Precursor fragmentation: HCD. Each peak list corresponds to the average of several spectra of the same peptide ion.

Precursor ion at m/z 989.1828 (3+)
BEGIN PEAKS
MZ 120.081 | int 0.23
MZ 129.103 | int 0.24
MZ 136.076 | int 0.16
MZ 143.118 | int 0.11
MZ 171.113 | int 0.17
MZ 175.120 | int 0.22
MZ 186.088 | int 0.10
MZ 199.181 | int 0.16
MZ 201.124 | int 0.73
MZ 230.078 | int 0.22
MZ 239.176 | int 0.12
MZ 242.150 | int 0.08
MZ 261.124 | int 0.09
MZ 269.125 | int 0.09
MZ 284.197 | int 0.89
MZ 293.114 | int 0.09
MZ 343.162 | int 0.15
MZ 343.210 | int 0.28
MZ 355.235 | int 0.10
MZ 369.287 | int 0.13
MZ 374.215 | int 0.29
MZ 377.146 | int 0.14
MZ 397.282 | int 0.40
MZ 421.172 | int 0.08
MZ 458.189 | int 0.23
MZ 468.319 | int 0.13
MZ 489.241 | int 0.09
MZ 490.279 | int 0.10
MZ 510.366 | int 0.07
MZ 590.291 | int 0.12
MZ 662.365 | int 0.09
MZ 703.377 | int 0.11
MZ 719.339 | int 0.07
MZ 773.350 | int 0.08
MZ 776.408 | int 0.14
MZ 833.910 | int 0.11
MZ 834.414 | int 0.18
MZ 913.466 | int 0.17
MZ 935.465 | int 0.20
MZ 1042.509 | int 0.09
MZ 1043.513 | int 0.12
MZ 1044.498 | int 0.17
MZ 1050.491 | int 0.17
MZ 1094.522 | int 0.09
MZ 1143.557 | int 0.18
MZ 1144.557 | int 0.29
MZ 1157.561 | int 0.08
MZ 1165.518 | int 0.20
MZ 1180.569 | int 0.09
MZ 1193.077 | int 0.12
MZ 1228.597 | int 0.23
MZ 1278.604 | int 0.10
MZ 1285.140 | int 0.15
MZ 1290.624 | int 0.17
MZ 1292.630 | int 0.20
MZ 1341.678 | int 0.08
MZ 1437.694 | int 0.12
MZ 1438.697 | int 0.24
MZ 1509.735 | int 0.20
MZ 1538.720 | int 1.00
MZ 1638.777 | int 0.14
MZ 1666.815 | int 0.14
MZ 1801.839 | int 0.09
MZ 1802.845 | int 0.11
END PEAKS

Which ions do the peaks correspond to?
m/z 136.076: imm(Y)
m/z 143.118: a2
m/z 171.113: b2
m/z 175.120: y1
m/z 186.088: internal AN
m/z 242.150: internal QL
m/z 261.124: internal PY
m/z 284.197: b3
m/z 293.114: internal YE
m/z 369.287: a4
m/z 374.215: y3
m/z 397.282: b4
m/z 421.172: internal YEQ
m/z 489.241: y4
m/z 510.366: b5
m/z 590.291: y5
m/z 703.377: y6
m/z 833.910: y14++
m/z 834.414: y7
m/z 935.465: y8
m/z 1050.491: y9
m/z 1157.561: y19++
m/z 1165.518: y10
m/z 1193.077: y20++
m/z 1228.597: y21++
m/z 1278.604: y11
m/z 1285.140: y22++
m/z 1341.678: y23++
m/z 1538.720: y13
m/z 1666.815: y14

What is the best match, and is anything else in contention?
GLILIAANYEQLKPYIDDTMLTDAQR
Chance of being right: 0.99
Close rivals: none in contention

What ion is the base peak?
mz=1538.720; ion=y13; description=the last 13 residues (PYIDDTMLTDAQR), charge 1+

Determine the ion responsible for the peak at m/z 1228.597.
m/z 1228.597 corresponds to y21++, i.e. the last 21 residues (AANYEQLKPYIDDTMLTDAQR), charge 2+.